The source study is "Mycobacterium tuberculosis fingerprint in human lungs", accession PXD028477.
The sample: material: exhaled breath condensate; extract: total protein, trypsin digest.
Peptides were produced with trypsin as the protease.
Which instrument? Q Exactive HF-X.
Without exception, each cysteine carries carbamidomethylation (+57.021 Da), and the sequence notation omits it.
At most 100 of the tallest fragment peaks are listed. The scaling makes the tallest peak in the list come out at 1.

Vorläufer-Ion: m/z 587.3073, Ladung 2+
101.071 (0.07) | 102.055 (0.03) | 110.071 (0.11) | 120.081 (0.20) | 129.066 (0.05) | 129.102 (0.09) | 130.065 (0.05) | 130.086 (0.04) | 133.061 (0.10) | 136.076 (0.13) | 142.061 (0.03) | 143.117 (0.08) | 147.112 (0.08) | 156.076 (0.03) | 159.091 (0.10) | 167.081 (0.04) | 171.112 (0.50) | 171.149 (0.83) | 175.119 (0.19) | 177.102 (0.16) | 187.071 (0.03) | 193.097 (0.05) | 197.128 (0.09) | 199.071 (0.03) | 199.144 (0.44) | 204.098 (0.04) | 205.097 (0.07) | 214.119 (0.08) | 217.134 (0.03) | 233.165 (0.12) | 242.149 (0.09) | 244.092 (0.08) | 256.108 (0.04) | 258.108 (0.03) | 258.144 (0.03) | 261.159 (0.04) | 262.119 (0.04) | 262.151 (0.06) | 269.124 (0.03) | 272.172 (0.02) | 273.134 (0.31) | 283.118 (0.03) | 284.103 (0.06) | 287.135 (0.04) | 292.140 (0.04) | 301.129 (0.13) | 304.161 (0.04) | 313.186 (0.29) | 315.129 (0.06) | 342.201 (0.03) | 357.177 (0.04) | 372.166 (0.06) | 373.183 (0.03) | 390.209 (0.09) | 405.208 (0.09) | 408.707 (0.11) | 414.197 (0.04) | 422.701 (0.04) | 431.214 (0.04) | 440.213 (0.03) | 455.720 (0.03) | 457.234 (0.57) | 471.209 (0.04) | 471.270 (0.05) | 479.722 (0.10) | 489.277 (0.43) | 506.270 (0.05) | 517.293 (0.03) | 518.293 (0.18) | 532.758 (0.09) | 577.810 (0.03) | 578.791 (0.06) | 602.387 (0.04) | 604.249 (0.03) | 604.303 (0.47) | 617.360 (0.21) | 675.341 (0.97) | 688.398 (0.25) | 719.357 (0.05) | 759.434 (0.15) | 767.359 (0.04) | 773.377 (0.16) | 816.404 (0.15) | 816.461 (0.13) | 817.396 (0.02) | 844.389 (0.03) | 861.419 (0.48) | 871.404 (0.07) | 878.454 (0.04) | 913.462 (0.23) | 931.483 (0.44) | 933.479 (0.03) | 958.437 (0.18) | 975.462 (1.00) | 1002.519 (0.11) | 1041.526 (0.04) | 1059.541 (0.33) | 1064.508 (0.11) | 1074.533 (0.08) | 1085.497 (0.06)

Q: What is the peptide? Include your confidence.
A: VVNWADVQSR
Estimated confidence: secure

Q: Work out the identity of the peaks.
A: 101.071 immonium Q, 159.091 immonium W, 171.149 a2, 175.119 y1, 187.071 internal-AD, 199.144 b2, 214.119 internal-VN, 262.151 y2, 273.134 internal-NW-CO, 301.129 internal-NW, 313.186 b3, 372.166 internal-NWA, 373.183 y3-NH3, 390.209 y3, 414.197 internal-ADVQ, 422.701 y7-NH3(2+), 431.214 y7(2+), 471.270 y4-H2O, 479.722 y8-NH3(2+), 489.277 y4, 578.791 prec-NH3(2+), 604.303 y5, 675.341 y6, 844.389 y7-NH3, 861.419 y7, 958.437 y8-NH3, 975.462 y8, 1074.533 y9

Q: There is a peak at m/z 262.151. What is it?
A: The peak at m/z 262.151 is y2: the last 2 residues (SR), charge 1+.

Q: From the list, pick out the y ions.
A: y1, y2, y3, y4, y5, y6, y7, y8 and y9.